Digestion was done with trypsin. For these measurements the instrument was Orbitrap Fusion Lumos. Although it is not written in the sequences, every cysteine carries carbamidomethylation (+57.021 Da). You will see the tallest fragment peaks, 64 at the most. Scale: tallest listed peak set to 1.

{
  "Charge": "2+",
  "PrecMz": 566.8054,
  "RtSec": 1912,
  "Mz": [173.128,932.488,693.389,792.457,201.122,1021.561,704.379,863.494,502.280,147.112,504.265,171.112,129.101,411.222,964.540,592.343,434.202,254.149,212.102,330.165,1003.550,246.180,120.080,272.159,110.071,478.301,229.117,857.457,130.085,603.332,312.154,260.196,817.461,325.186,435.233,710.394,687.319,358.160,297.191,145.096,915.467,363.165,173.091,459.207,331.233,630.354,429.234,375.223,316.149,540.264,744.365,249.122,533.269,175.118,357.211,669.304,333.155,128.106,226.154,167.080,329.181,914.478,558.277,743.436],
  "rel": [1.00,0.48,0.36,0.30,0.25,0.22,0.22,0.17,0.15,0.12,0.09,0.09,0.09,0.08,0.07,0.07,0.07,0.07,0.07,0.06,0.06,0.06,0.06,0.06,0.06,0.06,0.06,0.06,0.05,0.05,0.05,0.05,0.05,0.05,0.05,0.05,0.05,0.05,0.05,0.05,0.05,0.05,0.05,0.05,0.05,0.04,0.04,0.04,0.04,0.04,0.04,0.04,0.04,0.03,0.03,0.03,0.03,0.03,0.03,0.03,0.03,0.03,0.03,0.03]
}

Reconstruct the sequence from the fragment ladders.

In neutral form, the 2+ precursor at m/z 566.8054 has a mass of 1131.596 Da.

y series, read from the C-terminus, starting from water plus a proton (19.018):
y1 147.112: +128.094 = K
y2 246.180: +99.068 = V
y3 375.223: +129.043 = E
y4 504.265: +129.042 = E
y5 603.332: +99.067 = V
y6 704.379: +101.047 = T
y7 817.461: +113.082 = L/I
y8 932.488: +115.027 = D
Beyond the last y ion, up to the whole peptide (MH+): 200.12 = a gap that could be L/I + S, or T + V

b ladder as read from the N-terminus, with a proton (1.007) as the base:
b2 201.122: +200.115 = a gap that could be L/I + S, or T + V
b3 316.149: +115.027 = D
b4 429.234: +113.085 = L/I

The steps fix <200.115>DLTVEEVK, where a mass stands for residues that they leave open. Leu and Ile weigh the same, so both are written L.

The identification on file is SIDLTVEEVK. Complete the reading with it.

200.115 Da is SI, whose residues add up to 200.116.
Calculated mass 1131.602 Da; observed 1131.596 Da.

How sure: 99%
Matched peaks: 173.128: a2 | 932.488: y8 | 201.122: b2 | 704.379: y6 | 147.112: y1 | 504.265: y4 | 129.101: y1-18 | 411.222: b4-18 | 330.165: int DLT | 246.180: y2 | 229.117: int ID | 130.085: y1-17 | 603.332: y5 | 312.154: int DLT-18 | 817.461: y7 | 358.160: int VEE | 915.467: y8-17 | 459.207: int TVEE | 429.234: b4 | 375.223: y3 | 316.149: b3 | 357.211: y3-18 | 914.478: y8-18